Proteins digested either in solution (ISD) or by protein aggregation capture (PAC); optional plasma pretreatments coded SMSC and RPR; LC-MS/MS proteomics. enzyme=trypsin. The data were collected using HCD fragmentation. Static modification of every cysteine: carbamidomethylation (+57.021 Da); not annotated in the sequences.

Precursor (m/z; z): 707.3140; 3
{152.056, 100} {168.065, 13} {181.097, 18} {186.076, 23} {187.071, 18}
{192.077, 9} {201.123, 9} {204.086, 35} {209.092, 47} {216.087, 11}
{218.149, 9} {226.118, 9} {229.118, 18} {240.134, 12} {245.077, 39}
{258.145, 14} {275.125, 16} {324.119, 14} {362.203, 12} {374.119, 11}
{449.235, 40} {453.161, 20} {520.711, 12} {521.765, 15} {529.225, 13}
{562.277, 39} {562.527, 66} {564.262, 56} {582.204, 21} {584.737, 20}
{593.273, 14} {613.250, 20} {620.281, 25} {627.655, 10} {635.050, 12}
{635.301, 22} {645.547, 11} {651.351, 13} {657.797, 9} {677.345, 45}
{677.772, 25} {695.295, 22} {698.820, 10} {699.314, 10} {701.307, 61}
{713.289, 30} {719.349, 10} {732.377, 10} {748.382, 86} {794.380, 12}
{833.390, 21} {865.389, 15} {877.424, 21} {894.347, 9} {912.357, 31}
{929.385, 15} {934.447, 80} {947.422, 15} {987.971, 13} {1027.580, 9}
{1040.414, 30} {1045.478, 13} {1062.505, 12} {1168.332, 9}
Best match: EPDEEKSDQQGEALDSSQK (99%)
Modifications: none
Chemical formula: C84H134N24O40
Theoretical neutral mass: 2118.9189 Da
Precursor error: +0.6 ppm
Explained intensity: 55%
Bond coverage: 9 of 18
Precursor neutral mass: 2118.920 Da
Fragment ions: y(3) at 362.20, y(4) at 449.24, y(5) at 564.26, y(6) at 677.35, y(7) at 748.38, y(8) at 877.42, y(9) at 934.45, y(10) at 1062.51, y(17)^2+ at 947.42, y(2)-NH3 at 258.15, y(10)-NH3 at 1045.48, b(2)-H2O at 209.09, b(3)-H2O at 324.12, b(4)-H2O at 453.16, b(5)-H2O at 582.20, b(8)-H2O at 912.36, b(9)-H2O at 1040.41, b(9)-H2O^2+ at 520.71, b(10)-H2O^2+ at 584.74, b(11)-H2O^2+ at 613.25, b(12)-H2O^2+ at 677.77, b(13)-H2O^2+ at 713.29, parent-H2O^3+ at 701.31, int(GE) at 187.07, int(LD-CO) at 201.12, int(LD) at 229.12, int(DE) at 245.08, int(DEE) at 374.12